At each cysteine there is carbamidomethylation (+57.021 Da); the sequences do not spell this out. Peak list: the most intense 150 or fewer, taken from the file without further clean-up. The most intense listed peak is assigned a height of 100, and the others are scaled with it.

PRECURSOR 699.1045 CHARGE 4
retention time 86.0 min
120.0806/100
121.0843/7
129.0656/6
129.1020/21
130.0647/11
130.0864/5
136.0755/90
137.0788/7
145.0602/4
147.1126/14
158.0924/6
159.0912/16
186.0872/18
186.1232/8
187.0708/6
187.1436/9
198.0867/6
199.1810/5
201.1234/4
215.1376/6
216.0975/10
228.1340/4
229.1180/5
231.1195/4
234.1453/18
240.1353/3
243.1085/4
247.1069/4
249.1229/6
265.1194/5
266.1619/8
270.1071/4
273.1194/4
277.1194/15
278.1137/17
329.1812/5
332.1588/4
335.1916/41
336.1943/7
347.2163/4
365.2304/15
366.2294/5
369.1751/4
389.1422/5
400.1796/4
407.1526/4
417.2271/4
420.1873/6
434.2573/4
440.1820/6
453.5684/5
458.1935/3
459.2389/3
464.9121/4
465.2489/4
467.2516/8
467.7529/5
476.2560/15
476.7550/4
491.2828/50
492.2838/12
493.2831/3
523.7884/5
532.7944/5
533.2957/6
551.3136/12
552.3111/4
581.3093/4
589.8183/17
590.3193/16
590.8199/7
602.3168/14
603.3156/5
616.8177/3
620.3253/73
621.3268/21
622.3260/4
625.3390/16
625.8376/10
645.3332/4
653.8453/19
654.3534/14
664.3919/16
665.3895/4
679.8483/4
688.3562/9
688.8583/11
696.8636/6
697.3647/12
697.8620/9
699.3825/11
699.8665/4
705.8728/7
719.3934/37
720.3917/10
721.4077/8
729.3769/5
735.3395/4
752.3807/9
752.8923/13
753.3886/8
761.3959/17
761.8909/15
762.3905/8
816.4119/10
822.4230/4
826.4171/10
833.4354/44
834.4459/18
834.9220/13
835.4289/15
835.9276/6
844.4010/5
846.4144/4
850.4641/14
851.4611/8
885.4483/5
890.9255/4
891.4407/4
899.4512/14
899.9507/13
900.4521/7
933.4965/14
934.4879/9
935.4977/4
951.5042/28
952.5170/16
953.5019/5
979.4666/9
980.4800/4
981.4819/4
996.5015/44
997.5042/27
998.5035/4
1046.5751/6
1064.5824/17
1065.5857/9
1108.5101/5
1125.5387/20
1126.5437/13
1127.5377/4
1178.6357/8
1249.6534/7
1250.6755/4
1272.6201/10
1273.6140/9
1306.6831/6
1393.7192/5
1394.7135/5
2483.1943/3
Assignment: KHVWLGETINAGSQFEYNVEGVTSK, 0.99
Modified residues: none
Calculated monoisotopic mass: 2792.3770 Da
Share of listed intensity explained: 88%
Taxon: Homo sapiens
Order taken from the database: K1-H2
Fragment ions: y1 (147.1126), y2 (234.1453), y3 (335.1916), y4 (434.2573), y5 (491.2828), y6 (620.3253), y7 (719.3934), y8 (833.4354), y8^2+ (417.2271), y9 (996.5015), y10 (1125.5387), y11 (1272.6201), b2 (266.1619), b3 (365.2304), b4 (551.3136), b5 (664.3919), b6 (721.4077), b7 (850.4641), b8 (951.5042), b8^2+ (476.2560), b9 (1064.5824), b9^2+ (532.7944), b10 (1178.6357), b10^2+ (589.8183), b11 (1249.6534), b11^2+ (625.3390), b12 (1306.6831), b12^2+ (653.8453), b13 (1393.7192), b13^2+ (697.3647), b14^2+ (761.3959), b15^2+ (834.9220), b16^2+ (899.4512), y1-H2O (129.1020), y1-NH3 (130.0864), y6-H2O (602.3168), y8-NH3 (816.4119), y9-NH3 (979.4666), y10-NH3 (1108.5101), y13-H2O^2+ (735.3395), b3-H2O (347.2163), b4-H2O (533.2957), b8-H2O (933.4965), b8-NH3 (934.4879), b8-H2O^2+ (467.2516), b9-H2O (1046.5751), b9-H2O^2+ (523.7884), b10-NH3^2+ (581.3093), b11-NH3^2+ (616.8177), b12-NH3^2+ (645.3332), b13-H2O^2+ (688.3562), b13-NH3^2+ (688.8583), b14-H2O^2+ (752.3807), b14-NH3^2+ (752.8923), b15-NH3^2+ (826.4171), b16-NH3^2+ (890.9255), int. AG (129.0656), int. GS (145.0602), int. NA-CO (158.0924), int. NA (186.0872), int. GE (187.0708), int. TI-CO (187.1436), int. SQ-H2O (198.0867), int. VT (201.1234), int. TI (215.1376), int. SQ (216.0975), int. IN (228.1340), int. VE (229.1180), int. NAG (243.1085), int. FE-CO (249.1229), int. GSQ (273.1194), int. FE (277.1194), int. YN (278.1137), int. TIN (329.1812), int. NVEG (400.1796), int. GSQF (420.1873), int. FEY (440.1820), Imm-F (120.0806), Imm-Y (136.0755), Imm-W (159.0912), Imm-F iso1 (121.0843), Imm-Y iso1 (137.0788), y3 iso1 (336.1943), b8-H2O^2+ iso1 (467.7529), b8^2+ iso1 (476.7550), y5 iso1 (492.2838), y5 iso2 (493.2831), b10^2+ iso1 (590.3193), b10^2+ iso2 (590.8199), y6-H2O iso1 (603.3156), y6 iso1 (621.3268), y6 iso2 (622.3260), b11^2+ iso1 (625.8376), b5 iso1 (665.3895), b13^2+ iso1 (697.8620), y7 iso1 (720.3917), b14-NH3^2+ iso1 (753.3886), b14^2+ iso1 (761.8909), b14^2+ iso2 (762.3905), y8 iso1 (834.4459), b15^2+ iso1 (835.4289), b15^2+ iso2 (835.9276), b7 iso1 (851.4611), b16^2+ iso1 (899.9507), b16^2+ iso2 (900.4521), b8-NH3 iso1 (935.4977), y9 iso1 (997.5042), y9 iso2 (998.5035), b9 iso1 (1065.5857), y10 iso1 (1126.5437), y10 iso2 (1127.5377), y11 iso1 (1273.6140), b13 iso1 (1394.7135)

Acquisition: Sample: Homo sapiens. Sample conditions: material: L-PRF conditioned medium; extract: conditioned medium, 3 kDa ultrafiltration. Digestion enzyme: trypsin. The spectra come from LTQ Orbitrap Elite, and fragmentation was by HCD.